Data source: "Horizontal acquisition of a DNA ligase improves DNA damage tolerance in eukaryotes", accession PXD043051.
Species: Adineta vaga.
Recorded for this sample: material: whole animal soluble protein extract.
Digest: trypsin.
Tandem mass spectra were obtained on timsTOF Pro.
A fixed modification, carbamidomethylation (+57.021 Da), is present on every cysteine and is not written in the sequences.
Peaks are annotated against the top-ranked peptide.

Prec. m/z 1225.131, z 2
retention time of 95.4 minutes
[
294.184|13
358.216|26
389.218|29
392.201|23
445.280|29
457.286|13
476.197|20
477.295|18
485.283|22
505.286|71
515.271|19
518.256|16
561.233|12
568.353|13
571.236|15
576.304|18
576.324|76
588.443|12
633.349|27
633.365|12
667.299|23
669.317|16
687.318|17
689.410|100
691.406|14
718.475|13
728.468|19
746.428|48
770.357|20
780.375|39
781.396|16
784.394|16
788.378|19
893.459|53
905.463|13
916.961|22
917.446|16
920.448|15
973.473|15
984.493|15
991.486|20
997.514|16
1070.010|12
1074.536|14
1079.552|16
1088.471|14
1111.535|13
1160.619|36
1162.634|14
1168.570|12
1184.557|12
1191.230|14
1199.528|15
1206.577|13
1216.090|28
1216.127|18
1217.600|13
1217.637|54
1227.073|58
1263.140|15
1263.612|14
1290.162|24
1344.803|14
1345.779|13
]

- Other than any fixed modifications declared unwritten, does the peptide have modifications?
  No reportable modification.

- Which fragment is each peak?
  y2 at 294.184; y5 at 667.299; y6 at 780.375; y7 at 893.459; y10 at 1160.619; y11 at 1217.637; y21^2 at 1168.570; b3 at 358.216; b4 at 505.286; b6 at 689.410; b7 at 746.428; precursor-18^2 at 1216.127; int FIAG at 389.218; int MLF at 392.201; int LFIA at 445.280

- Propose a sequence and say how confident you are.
  IMLFIAGPCTQGPGIIIDEEFK
Confidence: secure

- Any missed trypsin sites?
  Zero.